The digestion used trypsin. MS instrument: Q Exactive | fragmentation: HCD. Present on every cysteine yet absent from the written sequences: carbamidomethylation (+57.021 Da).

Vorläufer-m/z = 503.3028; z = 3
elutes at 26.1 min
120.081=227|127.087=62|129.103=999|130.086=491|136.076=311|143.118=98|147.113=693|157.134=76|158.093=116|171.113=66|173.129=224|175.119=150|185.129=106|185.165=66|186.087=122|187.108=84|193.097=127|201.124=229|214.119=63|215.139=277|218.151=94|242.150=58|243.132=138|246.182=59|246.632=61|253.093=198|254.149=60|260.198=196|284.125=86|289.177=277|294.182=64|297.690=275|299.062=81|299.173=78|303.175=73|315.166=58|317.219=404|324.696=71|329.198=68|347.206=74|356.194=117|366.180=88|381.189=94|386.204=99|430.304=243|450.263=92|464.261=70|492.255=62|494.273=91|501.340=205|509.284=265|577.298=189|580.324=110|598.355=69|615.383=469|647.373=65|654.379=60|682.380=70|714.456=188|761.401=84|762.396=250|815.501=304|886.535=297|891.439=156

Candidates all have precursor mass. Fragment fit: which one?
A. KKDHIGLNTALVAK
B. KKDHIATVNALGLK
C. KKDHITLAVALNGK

B
Series b and y, matched ions: 8 for A, 12 for B and 4 for C.

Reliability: 99%
Annotated peaks: 129.103 [b2²⁺], 147.113 [y1], 130.086 [y1-NH3], 615.383 [y6], 317.219 [y3], 815.501 [y8], 886.535 [y9], 509.284 [b4], 430.304 [y4], 201.124 [internal-TV], 173.129 [internal-TV-CO], 501.340 [y5], 253.093 [internal-DH], 260.198 [y2], 714.456 [y7], 186.087 [internal-NA], 356.194 [internal-NALG], 158.093 [internal-NA-CO], 185.129 [internal-IA], 386.204 [internal-ATVN], 143.118 [internal-LG-CO], 381.189 [internal-KDH], 494.273 [internal-KDHI], 366.180 [internal-DHI], 299.173 [internal-NAL], 157.134 [internal-IA-CO], 347.206 [b6²⁺], 303.175 [b5-NH3²⁺], 598.355 [y6-NH3], 171.113 [internal-LG], 214.119 [internal-VN], 492.255 [b4-NH3], 246.632 [b4-NH3²⁺], 242.150 [internal-ALG], 315.166 [internal-TVN]